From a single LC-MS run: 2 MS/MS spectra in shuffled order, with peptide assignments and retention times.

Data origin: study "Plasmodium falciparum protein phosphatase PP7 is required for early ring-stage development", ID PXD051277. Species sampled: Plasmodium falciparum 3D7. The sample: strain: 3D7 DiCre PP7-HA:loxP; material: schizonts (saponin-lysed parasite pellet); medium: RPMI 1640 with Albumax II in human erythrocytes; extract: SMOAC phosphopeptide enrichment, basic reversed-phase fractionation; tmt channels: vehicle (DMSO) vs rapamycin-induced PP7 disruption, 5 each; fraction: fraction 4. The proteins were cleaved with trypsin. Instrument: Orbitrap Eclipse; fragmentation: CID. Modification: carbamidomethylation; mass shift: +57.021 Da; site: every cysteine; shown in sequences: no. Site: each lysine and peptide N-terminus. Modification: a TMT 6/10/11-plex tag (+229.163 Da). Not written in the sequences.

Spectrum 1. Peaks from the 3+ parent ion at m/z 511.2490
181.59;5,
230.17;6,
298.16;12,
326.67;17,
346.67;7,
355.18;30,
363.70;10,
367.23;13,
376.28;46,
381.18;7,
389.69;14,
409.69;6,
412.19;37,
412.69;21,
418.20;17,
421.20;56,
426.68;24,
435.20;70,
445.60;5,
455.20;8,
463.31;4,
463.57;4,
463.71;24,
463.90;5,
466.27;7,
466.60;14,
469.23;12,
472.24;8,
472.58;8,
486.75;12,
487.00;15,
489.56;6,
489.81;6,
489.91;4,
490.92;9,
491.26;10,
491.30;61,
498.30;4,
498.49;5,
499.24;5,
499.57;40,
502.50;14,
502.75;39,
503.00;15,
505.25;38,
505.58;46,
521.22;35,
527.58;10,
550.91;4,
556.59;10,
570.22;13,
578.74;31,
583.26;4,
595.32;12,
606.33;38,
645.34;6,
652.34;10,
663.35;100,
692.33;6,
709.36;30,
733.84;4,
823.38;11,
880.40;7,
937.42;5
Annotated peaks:
230.17 cleaved tag
298.16 b3++
326.67 b4++
346.67 b5-NH3++
355.18 b5++
367.23 b1+
376.28 y1+
412.19 y5++
426.68 b6-NH3++
435.20 b6++
455.20 b7-NH3++
463.71 b7++
491.30 y2+
505.25 precursor-H2O+++
505.58 precursor-NH3+++
521.22 b8++
570.22 b9-NH3++
578.74 b9++
583.26 y9++
595.32 b3+
606.33 y3+
645.34 y4-H2O+
652.34 b4+
663.35 y4+
692.33 b5-NH3+
709.36 b5+
823.38 y5+
880.40 y6+
937.42 y7+
Proposed peptide: HNNGGCGDDK, 0.99
RT: 24.5 min

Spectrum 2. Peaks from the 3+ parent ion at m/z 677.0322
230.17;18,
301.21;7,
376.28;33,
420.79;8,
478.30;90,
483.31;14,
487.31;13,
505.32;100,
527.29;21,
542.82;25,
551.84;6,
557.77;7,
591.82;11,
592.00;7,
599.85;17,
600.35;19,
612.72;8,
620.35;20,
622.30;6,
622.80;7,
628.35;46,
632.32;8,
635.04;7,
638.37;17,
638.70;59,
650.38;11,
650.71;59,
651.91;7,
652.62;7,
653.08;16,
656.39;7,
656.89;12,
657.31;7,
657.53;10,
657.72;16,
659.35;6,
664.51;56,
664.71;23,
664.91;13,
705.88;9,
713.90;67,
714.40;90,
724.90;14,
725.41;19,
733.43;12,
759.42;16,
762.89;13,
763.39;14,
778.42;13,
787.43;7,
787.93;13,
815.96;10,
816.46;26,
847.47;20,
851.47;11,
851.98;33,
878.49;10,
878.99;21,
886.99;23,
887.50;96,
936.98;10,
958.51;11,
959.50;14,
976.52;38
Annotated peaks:
230.17 cleaved tag
301.21 b1+
376.28 y1+
420.79 b4-H3PO4++
478.30 b5-H3PO4++
483.31 b3-H3PO4+
487.31 y2-H2O+
505.32 y2+
527.29 b5++
542.82 b6-H3PO4++
591.82 b6++
599.85 b7-H3PO4++
600.35 b7-H3PO4++ iso1
620.35 y3+
656.39 b8-H3PO4++
713.90 b9-H3PO4++
714.40 b9-H3PO4++ iso1
724.90 y8++
725.41 y8++ iso1
733.43 y4+
759.42 y9-H3PO4++
762.89 b9++
763.39 b9++ iso1
778.42 b10-H3PO4++
815.96 y10-H3PO4++
847.47 y5+
958.51 y6-H2O+
976.52 y6+
Proposed peptide: ALS[Phospho]KDENLDEK, 0.99
RT: 63.9 min